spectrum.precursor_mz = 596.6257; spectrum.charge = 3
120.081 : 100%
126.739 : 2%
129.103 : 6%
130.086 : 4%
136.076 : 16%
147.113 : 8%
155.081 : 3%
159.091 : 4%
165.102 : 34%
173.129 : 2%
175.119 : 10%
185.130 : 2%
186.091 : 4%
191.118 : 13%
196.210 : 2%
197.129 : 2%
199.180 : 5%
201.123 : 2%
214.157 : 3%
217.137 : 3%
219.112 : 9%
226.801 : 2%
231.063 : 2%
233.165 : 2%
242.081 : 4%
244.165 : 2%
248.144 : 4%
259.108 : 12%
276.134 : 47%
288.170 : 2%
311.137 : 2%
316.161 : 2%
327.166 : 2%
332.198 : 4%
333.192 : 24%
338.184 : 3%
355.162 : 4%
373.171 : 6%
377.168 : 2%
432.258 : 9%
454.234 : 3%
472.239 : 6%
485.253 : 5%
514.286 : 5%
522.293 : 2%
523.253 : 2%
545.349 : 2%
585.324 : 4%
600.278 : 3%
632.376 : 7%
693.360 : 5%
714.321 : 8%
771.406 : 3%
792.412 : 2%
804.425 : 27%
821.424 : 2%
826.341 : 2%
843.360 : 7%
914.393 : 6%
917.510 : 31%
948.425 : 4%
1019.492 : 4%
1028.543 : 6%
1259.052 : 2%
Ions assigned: y1 175.12, y2 338.18, y3 485.25, y4 600.28, y5 714.32, y6 843.36, y7 914.39, b2 219.11, b3 332.20, y6-NH3 826.34, a2 191.12, int(ATEA) 373.17, Imm-F 120.08, Imm-Y 136.08
Leading candidate: AFIIAGATEAENDFYR
Match confidence: 99%
Molecular formula: C81H118N20O26; Calculated mass: 1786.8526 Da; Mass error: +1.5 ppm; Backbone bonds with an ion: 9 of 15; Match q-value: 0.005; From protein: Salicylic acid-binding 2 (OLEA9_A038228, A0A8S0U4K2); Position in protein: 205-220; Order taken from the database: A1-F2, I4-E9

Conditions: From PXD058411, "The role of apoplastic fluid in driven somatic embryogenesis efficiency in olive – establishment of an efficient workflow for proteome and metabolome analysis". The sample analysed here came from Olea europaea subsp. europaea. Digest: trypsin. The peptides were measured on Orbitrap Exploris 240.